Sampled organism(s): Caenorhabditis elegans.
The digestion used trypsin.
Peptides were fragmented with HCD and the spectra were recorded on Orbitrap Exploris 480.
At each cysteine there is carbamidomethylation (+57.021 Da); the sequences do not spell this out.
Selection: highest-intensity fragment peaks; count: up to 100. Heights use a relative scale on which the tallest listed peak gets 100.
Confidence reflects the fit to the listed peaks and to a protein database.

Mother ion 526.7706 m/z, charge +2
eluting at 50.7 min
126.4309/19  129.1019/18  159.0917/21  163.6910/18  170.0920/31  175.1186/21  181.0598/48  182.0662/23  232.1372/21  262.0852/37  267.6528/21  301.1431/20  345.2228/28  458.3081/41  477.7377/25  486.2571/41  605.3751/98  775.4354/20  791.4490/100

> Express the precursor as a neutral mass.
Subtract 1.00728 from the m/z and multiply the result by 2: 1051.527 Da.

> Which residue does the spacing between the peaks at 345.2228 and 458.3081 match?
The peaks are 113.0853 apart, matching leucine or isoleucine (L/I) with residue mass 113.0841.

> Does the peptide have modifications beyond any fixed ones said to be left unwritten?
Yes, it is modified: oxidation on M2.

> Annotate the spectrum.
175.1186: y1
232.1372: y2
345.2228: y3
458.3081: y4
605.3751: y5
791.4490: y6
262.0852: b2
159.0917: imm. W

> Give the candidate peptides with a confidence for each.
NM[Oxidation]WFILGR
Assignment confidence: very high
Lower-ranked matches: nothing close

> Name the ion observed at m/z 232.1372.
At m/z 232.1372: y2, corresponding to the last 2 residues (GR), charge 1+.

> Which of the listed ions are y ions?
y1, y2, y3, y4, y5 and y6.

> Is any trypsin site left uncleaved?
It has none.